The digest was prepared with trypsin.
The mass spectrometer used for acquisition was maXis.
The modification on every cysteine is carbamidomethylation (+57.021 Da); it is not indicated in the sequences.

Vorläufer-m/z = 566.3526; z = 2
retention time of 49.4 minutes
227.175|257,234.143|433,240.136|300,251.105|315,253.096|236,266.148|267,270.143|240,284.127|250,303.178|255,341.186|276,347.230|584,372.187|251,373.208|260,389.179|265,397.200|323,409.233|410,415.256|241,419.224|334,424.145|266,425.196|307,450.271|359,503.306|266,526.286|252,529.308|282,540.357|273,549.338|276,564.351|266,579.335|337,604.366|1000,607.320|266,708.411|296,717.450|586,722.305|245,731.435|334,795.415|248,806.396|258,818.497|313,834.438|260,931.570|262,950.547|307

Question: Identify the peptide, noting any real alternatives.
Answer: SLLTLGTVISK
Probability: 0.99

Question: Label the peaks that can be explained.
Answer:
* 234.143 = y2
* 347.230 = y3
* 604.366 = y6
* 717.450 = y7
* 818.497 = y8
* 931.570 = y9
* 415.256 = b4
* 373.208 = internal TLGT

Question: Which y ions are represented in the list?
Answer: y2, y3, y6, y7, y8 and y9.

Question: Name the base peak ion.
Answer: m/z 604.366 is identified as y6, representing the last 6 residues (GTVISK), charge 1+.